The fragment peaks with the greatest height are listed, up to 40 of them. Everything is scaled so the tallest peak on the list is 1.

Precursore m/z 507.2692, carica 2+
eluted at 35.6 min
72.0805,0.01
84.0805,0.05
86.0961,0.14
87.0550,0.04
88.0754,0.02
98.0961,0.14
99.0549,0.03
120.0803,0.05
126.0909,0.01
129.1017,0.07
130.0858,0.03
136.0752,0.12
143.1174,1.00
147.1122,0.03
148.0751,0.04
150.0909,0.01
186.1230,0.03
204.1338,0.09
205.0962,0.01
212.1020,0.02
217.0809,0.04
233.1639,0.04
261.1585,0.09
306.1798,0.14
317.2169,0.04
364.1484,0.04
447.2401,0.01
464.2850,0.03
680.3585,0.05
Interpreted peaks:
147.11	y(1)
204.13	y(2)
317.22	y(3)
464.29	y(4)
680.36	y(6)
129.10	y(1)-H2O
130.09	y(1)-NH3
186.12	y(2)-H2O
143.12	a(1)
306.18	a(2)
217.08	SE internal
233.16	FL-CO internal
261.16	FL internal
364.15	SEF internal
84.08	imm(K-NH3)
86.10	imm(L/I)
120.08	imm(F)
136.08	imm(Y)
Assignment: (+57.02)-LYSEFLGK, likely, 75%
Neutral mass: 1012.524 Da

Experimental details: enzyme=trypsin. For these spectra the fragmentation method was HCD.